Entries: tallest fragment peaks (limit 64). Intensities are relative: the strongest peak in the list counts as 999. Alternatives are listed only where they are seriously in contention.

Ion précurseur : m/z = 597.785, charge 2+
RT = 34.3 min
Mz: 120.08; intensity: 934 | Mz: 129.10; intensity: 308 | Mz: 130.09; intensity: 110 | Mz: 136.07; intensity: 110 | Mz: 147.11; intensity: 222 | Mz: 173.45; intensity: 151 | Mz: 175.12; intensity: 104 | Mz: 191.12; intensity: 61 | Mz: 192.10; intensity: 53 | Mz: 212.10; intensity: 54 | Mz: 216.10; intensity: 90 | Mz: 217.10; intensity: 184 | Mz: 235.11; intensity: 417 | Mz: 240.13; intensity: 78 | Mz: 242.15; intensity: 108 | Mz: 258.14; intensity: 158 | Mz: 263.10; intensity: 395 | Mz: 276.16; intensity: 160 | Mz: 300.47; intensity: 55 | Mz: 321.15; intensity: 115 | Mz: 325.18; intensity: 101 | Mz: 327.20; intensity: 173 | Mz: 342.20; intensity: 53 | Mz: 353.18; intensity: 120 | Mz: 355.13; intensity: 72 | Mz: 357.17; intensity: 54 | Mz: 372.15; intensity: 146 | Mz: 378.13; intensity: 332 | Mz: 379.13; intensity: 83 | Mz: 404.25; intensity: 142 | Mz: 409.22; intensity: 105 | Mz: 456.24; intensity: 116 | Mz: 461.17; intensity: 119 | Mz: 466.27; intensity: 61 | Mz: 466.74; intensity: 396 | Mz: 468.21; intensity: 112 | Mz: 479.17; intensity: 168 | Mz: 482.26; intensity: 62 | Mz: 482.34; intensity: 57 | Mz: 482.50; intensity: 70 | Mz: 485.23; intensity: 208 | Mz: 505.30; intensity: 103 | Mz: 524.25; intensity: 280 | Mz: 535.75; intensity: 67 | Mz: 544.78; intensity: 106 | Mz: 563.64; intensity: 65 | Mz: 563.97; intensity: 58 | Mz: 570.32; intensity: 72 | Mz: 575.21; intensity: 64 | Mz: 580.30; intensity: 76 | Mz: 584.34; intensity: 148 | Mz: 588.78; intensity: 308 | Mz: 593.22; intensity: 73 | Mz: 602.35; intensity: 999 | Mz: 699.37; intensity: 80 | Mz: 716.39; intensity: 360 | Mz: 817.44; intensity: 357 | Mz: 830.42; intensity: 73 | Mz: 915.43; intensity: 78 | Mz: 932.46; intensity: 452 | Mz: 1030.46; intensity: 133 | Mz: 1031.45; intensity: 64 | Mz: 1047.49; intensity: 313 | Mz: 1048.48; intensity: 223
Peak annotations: {"147.11": "y1 +K", "276.16": "y2 +E", "404.25": "y3 +K", "505.30": "y4 +T", "602.35": "y5 +P", "716.39": "y6 +N", "817.44": "y7 +T", "409.22": "y7(2+)", "932.46": "y8 +D", "466.74": "y8(2+)", "1047.49": "y9 +D", "524.25": "y9(2+)", "263.10": "b2 +FD", "378.13": "b3 +D", "479.17": "b4 +T", "593.22": "b5 +N", "129.10": "y1-H2O", "130.09": "y1-NH3", "258.14": "y2-H2O", "584.34": "y5-H2O", "699.37": "y6-NH3", "915.43": "y8-NH3", "461.17": "b4-H2O", "575.21": "b5-H2O", "235.11": "a2", "588.78": "prec-H2O(2+)", "212.10": "int NP", "216.10": "int TN", "327.20": "int PTK", "456.24": "int PTKE", "120.08": "imm(F)"}
Peptide candidates:
  FDDTNPTKEK - 99%
Modified residues: none
Formula: C51H79N13O20
Monoisotopic mass: 1193.5564 Da
Bonds covered: 9 of 9
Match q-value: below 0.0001
Observed mass: 1193.555 Da
Residues whose order the peaks leave open: none

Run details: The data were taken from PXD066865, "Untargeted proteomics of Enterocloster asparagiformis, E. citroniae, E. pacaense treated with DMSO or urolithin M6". Experimental condition: material: cell lysate; treatment: vehicle (DMSO); time: 4 h. Cleavage enzyme: trypsin. The data come from Orbitrap Fusion.